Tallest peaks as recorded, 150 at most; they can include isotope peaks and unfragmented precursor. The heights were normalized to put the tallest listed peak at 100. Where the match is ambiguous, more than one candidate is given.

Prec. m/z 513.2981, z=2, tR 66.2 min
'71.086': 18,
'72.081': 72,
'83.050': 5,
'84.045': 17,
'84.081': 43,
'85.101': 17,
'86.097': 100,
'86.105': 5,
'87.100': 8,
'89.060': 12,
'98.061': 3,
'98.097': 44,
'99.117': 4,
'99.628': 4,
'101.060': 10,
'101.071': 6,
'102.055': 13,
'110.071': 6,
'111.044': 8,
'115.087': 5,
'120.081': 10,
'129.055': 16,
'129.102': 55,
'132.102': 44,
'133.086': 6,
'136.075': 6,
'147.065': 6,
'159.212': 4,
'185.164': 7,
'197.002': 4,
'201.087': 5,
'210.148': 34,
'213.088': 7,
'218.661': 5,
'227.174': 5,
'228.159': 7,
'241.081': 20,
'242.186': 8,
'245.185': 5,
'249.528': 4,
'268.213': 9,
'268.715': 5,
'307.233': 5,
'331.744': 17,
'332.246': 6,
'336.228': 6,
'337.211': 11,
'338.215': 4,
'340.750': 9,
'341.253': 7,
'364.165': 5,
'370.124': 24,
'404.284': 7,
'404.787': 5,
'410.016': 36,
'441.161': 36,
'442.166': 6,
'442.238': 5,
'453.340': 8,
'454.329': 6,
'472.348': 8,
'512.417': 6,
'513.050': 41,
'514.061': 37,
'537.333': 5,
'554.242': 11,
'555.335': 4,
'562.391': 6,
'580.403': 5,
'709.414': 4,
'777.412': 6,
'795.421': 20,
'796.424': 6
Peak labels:
132.102	y1
472.348	y4
241.081	b2
370.124	b3
441.161	b4
554.242	b5
795.421	b7
777.412	b7-H2O
84.045	a1
213.088	a2
201.087	int EA
242.186	int LK
341.253	int KLV
72.081	immonium V
84.081	immonium K-NH3
86.097	immonium L/I
101.071	immonium Q
102.055	immonium E
87.100	immonium L/I iso1
442.166	b4 iso1
796.424	b7 iso1
Possible peptides:
- [-17.0265]-QEEALKLVL - very high
Monoisotopic mass: 1024.5805 Da; Error: +1.2 ppm; Bonds covered: 6 of 8; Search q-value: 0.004; Order not fixed by the main ion series: Q1-E2, K6-L7

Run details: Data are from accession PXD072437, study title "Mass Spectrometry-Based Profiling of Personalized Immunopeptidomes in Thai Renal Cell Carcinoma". The biological source of the sample is Homo sapiens. Conditions of this sample: material: kidney tumour tissue; clinical group: renal cell carcinoma; extract: HLA class I immunopeptides (W6/32 immunoprecipitation); fraction: 6. Undigested sample; no protease applied. MS instrument: Q Exactive HF.